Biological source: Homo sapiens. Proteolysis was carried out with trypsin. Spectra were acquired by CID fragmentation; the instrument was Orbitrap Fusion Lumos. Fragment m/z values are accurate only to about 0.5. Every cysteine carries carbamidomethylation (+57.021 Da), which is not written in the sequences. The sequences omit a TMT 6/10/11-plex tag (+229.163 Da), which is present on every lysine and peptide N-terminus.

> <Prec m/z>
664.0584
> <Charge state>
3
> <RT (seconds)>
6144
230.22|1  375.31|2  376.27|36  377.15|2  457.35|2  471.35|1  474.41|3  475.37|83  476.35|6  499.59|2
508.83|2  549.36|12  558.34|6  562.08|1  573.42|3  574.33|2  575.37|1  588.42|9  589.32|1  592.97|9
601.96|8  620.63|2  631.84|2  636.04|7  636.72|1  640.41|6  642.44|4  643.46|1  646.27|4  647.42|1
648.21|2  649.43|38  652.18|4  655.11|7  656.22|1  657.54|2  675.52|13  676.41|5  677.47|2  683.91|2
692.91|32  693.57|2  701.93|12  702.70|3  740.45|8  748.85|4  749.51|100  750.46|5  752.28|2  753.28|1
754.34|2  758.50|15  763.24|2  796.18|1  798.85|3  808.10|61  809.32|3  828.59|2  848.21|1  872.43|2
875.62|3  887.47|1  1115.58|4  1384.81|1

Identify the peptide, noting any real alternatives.
QLGQSEGSVSLSLVK
Match confidence: 99%

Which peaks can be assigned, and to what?
749.51 → b13-H2O^2
475.37 → y2
808.10 → b14^2
649.43 → b11-H2O^2
376.27 → y1
692.91 → b12-H2O^2
758.50 → b13^2
675.52 → y4
549.36 → b9-H2O^2
701.93 → b12^2
588.42 → y3
592.97 → b10-H2O^2
601.96 → b10^2
476.35 → y2 isotope
558.34 → b9^2
676.41 → y4 isotope
1115.58 → b9
875.62 → y6
798.85 → b14-H2O^2
508.83 → b8^2
377.15 → y1 isotope
471.35 → b2
589.32 → y3 isotope

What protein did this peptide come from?
RNA exonuclease 4 (REXO4, Q9GZR2), residues 219 to 233.